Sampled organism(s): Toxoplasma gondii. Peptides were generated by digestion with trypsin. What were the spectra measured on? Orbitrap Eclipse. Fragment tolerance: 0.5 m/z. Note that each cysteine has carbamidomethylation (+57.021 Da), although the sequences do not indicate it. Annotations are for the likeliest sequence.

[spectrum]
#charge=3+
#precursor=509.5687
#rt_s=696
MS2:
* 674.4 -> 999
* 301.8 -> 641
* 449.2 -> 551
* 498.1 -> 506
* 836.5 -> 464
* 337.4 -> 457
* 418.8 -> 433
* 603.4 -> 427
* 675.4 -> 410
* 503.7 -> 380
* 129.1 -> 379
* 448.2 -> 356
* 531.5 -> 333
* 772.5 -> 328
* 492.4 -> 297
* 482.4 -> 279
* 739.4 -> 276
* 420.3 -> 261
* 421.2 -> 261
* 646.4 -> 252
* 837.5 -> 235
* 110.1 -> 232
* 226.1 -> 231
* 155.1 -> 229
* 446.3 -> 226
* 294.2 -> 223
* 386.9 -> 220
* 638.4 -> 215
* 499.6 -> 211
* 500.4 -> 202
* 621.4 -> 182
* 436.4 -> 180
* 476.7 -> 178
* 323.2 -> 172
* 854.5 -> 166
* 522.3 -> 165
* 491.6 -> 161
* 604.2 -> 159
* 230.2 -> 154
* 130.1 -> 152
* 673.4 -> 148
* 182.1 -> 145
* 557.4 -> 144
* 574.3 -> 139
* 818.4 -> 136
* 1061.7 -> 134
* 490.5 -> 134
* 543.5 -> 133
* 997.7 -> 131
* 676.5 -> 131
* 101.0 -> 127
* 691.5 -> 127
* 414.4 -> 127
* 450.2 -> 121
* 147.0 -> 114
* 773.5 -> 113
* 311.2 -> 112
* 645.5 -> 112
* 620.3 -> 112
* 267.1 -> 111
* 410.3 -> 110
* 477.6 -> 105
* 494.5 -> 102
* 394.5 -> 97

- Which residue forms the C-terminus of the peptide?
  K, lysine.

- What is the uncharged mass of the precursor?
  1525.684 Da [(m/z − 1.00728) × 3].

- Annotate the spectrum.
  110.1 -> Imm-H, 129.1 -> y1-H2O, 147.0 -> y1, 182.1 -> b2-H2O, 294.2 -> y2, 337.4 -> b7-H2O(2+), 418.8 -> y7(2+), 436.4 -> b9-H2O(2+), 448.2 -> b4-H2O, 449.2 -> b4-NH3, 450.2 -> b4-NH3 M+1, 503.7 -> prec-H2O(3+), 531.5 -> y10(2+), 603.4 -> b6-NH3, 604.2 -> b6-NH3 M+1, 620.3 -> b6, 638.4 -> y5, 739.4 -> y6, 836.5 -> y7, 837.5 -> y7 M+1, 1061.7 -> y10

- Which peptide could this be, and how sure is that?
  QAEHPGAPTQSEM[+15.9949]K, 99%